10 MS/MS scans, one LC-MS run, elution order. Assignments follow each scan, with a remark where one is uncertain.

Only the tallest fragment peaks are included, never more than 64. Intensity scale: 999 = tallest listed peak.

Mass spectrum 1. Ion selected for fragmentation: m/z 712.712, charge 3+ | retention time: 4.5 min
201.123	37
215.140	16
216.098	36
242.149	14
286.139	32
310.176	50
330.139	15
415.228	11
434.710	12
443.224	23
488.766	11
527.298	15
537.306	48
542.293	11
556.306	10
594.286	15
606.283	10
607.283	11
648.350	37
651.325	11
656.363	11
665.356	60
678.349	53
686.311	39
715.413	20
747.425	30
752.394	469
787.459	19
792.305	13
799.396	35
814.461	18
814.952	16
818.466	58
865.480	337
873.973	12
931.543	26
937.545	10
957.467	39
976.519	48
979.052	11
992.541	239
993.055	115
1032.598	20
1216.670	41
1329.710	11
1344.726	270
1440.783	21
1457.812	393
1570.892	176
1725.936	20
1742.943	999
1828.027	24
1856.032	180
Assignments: 648.350 is y6 | 747.425 is y7 +V | 818.466 is y8 +A | 931.543 is y9 +L | 1032.598 is y10 +T | 686.311 is b6 | 799.396 is b7 +I | 957.467 is b9 +SA | 201.123 is y4-17^2 | 434.710 is b8-18^2 | 594.286 is b11-18^2 | 651.325 is b12-17^2
Candidates:
* REAEEAISAFTLAVETALSK, probability 0.90
Elemental formula: C93H154N24O33
Probably co-isolated: KGIQDLERLYQLLGDLQISQNLYK (4+), giving 310.176 is y2 | 537.306 is y4 | 542.293 is b5 | 752.394 is y6 | 865.480 is y7 | 1216.670 is b10 | 1344.726 is b11 | 1457.812 is b12 | 1570.892 is b13 | 1742.943 is b15 | 1856.032 is b16

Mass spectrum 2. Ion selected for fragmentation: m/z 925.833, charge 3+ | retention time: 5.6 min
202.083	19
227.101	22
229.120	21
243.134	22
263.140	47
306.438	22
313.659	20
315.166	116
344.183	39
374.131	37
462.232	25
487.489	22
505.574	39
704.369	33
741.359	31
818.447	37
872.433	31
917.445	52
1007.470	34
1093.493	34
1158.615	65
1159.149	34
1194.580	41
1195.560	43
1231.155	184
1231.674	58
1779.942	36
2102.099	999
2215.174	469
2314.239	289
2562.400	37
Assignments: 704.369 is y7 | 2102.099 is y19 | 2215.174 is y20 +L | 2314.239 is y21 +V | 1231.155 is y22^2 +F | 202.083 is b2 +NS | 315.166 is b3 +L | 462.232 is b4 +F
Candidates:
* NSLFVLPYEQREALNALISGISNAR, probability 0.90
Elemental formula: C123H199N35O38

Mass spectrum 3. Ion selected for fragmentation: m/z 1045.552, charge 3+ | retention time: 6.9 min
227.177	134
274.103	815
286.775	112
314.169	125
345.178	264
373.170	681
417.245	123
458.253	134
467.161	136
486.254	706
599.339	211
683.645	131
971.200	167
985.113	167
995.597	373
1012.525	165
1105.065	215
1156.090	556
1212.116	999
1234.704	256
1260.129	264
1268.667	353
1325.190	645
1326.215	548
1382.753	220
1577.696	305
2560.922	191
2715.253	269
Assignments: 1212.116 is y22^2 | 1268.667 is y23^2 +I | 1325.190 is y24^2 +L | 274.103 is b3 +SAD | 373.170 is b4 +V | 486.254 is b5 +I | 599.339 is b6 +L | 1260.129 is y23-17^2 | 345.178 is a4
Candidates:
* SADVILINTC[Carbamidomethyl]GFIESAKQESIQTILNAAK, probability 0.60

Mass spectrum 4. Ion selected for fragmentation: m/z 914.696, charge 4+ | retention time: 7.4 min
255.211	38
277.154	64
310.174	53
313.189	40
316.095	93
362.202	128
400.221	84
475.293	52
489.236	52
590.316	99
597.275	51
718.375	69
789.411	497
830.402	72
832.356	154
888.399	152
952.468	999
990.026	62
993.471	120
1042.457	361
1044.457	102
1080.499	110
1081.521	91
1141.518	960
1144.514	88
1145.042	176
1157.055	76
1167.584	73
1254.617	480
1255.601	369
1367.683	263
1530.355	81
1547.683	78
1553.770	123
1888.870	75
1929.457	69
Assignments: 362.202 is y3 +SQK | 475.293 is y4 +I | 590.316 is y5 +D | 718.375 is y6 +Q | 789.411 is y7 +A | 952.468 is y8 +Y | 277.154 is b2 +IY | 489.236 is b4 +DP | 1157.055 is b23-17^2 | 400.221 is int. QIGT
Candidates:
* IYDPSAGTGTLLM[Oxidation]ALAHQIGTDSC[Carbamidomethyl]TLYAQDISQK, probability 0.60

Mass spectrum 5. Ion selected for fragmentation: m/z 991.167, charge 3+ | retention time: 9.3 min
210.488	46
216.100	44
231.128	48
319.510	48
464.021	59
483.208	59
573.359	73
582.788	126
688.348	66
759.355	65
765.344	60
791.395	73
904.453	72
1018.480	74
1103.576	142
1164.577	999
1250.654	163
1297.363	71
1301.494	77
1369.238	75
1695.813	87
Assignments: 573.359 is y5 | 904.453 is y8 +ESD | 1164.577 is y10 +PY | 582.788 is y10^2 | 1103.576 is b9 | 1250.654 is b10 +F
Candidates:
* EIIRESLFDFLSDEIPYESDVVIDK, probability 0.60

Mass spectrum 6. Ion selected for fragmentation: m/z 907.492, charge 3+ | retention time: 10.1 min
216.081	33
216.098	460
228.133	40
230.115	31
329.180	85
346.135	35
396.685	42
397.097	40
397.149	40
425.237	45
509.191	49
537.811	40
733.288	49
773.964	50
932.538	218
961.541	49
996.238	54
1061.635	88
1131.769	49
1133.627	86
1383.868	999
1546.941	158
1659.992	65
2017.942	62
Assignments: 932.538 is y8 | 1383.868 is y12 | 1546.941 is y13 +Y | 773.964 is y13^2 | 1659.992 is y14 +L | 216.098 is b2 +TN | 329.180 is b3 +L | 228.133 is int. NL
Candidates:
* TNLESDC[Carbamidomethyl]QLLYPLLKPLFLSDLK, probability 0.90
Elemental formula: C125H202N28O37S

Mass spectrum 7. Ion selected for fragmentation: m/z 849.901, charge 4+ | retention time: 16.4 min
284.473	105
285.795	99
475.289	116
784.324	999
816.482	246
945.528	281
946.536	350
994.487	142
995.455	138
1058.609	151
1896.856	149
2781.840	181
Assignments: 475.289 is y4 | 816.482 is y7 +EVL | 945.528 is y8 +E | 1058.609 is y9 +L | 784.324 is b6
Candidates:
* DYDRYAPLSDENTTM[Oxidation]TYSQALEEVLNTLK, probability 0.60

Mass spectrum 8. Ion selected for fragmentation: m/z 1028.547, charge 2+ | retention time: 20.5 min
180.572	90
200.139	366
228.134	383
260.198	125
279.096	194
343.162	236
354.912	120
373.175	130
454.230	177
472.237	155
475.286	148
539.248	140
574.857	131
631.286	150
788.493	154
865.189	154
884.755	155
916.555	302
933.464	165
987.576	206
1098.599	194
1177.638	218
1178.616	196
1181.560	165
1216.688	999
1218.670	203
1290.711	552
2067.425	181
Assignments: 260.198 is y2 +LK | 1177.638 is y11 | 1290.711 is y12 +L | 228.134 is b2 +NL | 343.162 is b3 +D | 200.139 is a2 | 539.248 is int. LDYF
Candidates:
* NLDYFLLDDIITTGTTLK, probability 0.90
Elemental formula: C94H150N20O31

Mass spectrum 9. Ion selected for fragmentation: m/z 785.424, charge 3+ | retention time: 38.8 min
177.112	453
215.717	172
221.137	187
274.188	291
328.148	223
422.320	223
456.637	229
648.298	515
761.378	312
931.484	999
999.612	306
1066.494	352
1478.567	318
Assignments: 274.188 is y2 +VR | 648.298 is y6 | 761.378 is y7 +L | 931.484 is y9 +GI
Candidates:
* LGSAILVNEANELVGILSDGDVR, probability 0.60

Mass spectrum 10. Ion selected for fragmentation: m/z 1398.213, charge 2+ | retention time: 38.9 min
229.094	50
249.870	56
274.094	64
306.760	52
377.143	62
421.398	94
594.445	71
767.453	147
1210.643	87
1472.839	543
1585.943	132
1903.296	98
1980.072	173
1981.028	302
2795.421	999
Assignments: 767.453 is y6 | 1472.839 is y12 | 1980.072 is y16 | 377.143 is b3 +DFN | 2795.421 is prec
Candidates:
* DFNPTQLSC[Carbamidomethyl]FITYTNLITHQIIR, probability 0.60

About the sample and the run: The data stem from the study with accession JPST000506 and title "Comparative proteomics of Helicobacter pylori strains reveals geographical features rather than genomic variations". Recorded for this sample: organism: Helicobacter pylori. The sample was digested using trypsin.